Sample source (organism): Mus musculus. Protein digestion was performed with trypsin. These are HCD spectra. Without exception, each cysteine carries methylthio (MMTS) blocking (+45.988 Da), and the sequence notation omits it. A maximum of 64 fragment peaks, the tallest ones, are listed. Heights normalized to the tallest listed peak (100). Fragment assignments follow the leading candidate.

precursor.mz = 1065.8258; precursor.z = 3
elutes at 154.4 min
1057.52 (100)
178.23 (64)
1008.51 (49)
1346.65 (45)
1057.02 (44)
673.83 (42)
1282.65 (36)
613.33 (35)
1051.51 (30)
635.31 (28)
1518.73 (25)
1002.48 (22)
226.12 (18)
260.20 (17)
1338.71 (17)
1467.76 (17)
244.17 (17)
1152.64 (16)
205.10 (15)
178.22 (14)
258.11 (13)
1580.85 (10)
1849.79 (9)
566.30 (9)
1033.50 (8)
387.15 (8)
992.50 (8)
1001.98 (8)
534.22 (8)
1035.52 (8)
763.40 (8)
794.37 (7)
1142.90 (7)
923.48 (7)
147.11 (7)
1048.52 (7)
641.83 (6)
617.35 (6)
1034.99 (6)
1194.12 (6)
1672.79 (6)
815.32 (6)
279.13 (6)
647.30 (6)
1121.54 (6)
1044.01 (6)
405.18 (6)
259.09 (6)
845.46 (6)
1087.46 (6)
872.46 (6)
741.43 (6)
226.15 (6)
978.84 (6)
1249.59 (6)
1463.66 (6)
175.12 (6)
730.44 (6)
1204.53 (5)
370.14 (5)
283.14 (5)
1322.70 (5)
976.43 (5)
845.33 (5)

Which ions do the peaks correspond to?
m/z 147.11: y1 +K
m/z 260.20: y2 +L
m/z 617.35: y5 +DEI
m/z 730.44: y6 +I
m/z 845.46: y7 +D
m/z 992.50: y8 +M[Oxidation]
m/z 1121.54: y9 +E
m/z 1249.59: y10 +Q
m/z 1346.65: y11 +P
m/z 673.83: y11++
m/z 205.10: b2 +FG
m/z 405.18: b4 +AE
m/z 534.22: b5 +E
m/z 647.30: b6 +L
m/z 794.37: b7 +F
m/z 1051.51: b9 +KE
m/z 1463.66: b13
m/z 1849.79: b16 +EQE
m/z 1282.65: y11-CH4SO
m/z 641.83: y11-CH4SO++
m/z 1033.50: b9-H2O
m/z 258.11: internal-GAE
m/z 387.15: internal-EEQ

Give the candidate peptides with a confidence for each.
FGAEELFKEPEGEEQEPQEM[Oxidation]DIDEILK - secure, 99%